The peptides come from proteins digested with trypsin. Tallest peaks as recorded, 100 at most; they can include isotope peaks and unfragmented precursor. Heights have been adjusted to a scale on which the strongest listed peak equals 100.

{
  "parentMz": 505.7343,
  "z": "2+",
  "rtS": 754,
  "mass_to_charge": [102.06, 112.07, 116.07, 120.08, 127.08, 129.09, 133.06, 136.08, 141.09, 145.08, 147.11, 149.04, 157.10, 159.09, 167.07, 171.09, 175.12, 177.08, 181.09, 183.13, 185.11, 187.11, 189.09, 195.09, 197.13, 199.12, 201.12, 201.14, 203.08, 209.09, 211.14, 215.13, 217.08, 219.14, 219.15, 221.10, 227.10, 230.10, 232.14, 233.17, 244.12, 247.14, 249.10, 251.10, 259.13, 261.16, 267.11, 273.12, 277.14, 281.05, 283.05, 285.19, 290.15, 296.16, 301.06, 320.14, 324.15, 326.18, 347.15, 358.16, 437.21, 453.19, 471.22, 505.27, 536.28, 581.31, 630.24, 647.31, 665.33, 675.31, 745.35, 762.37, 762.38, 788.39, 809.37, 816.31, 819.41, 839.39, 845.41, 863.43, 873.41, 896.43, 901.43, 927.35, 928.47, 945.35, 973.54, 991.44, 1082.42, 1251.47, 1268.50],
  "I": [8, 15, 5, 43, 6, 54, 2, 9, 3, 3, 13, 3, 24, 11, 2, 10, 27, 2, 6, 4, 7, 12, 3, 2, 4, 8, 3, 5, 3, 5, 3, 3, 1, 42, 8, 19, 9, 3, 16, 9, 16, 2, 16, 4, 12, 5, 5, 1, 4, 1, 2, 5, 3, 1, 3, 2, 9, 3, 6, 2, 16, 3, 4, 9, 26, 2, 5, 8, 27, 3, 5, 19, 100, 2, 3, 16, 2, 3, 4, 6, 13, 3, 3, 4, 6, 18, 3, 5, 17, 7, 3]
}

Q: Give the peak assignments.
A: 290.15 y2 +DR | 437.21 y3 +F | 536.28 y4 +V | 665.33 y5 +E | 762.38 y6 +P | 863.43 y7 +T | 647.31 y5-H2O | 745.35 y6-NH3 | 845.41 y7-H2O | 221.10 a2 | 102.06 Imm-E | 120.08 Imm-F

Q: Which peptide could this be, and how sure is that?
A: M(ox)TPEVFDR
Confidence: 99%